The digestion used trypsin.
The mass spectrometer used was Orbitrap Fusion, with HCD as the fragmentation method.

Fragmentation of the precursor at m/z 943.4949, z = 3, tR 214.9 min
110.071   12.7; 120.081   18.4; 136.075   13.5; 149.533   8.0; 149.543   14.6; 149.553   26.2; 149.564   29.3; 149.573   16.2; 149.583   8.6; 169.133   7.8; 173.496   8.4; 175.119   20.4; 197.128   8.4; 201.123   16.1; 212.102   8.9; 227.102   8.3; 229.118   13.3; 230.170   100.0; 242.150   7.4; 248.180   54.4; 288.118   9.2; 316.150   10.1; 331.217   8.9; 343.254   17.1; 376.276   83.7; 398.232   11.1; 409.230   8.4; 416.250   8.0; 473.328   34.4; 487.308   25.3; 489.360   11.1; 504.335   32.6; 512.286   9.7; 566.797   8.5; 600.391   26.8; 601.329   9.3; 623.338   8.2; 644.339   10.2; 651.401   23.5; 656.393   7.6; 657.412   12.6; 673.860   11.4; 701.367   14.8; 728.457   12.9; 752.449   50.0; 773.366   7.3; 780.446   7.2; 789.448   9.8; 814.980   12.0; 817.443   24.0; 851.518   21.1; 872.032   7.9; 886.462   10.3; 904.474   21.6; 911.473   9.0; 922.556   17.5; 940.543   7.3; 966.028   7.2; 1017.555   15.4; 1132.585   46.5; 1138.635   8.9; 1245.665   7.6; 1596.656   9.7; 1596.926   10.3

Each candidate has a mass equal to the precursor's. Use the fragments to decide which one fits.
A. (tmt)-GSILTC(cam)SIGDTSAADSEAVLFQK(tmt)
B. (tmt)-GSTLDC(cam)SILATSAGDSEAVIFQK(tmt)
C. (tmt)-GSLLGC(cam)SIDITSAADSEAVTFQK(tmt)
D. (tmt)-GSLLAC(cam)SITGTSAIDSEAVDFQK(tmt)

The answer is C. Count of matched b and y ions: 5 for A, 3 for B, 15 for C and 5 for D.

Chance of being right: 99%
Ions assigned:
| m/z | ion |
|---|---|
| 230.17 | cleaved tag |
| 376.28 | y1 |
| 752.45 | y4 |
| 1132.59 | b9 |
| 504.34 | y2 |
| 600.39 | b4 |
| 487.31 | b3 |
| 817.44 | b6 |
| 651.40 | y3 |
| 904.47 | b7 |
| 851.52 | y5 |
| 120.08 | imm F |
| 922.56 | y6 |
| 1017.56 | b8 |
| 657.41 | b5 |
| 886.46 | b7-H2O |
| 316.15 | internal SID |
| 789.45 | a6 |
| 288.12 | internal SEA |
| 1138.64 | y8 |
| 1245.67 | b10 |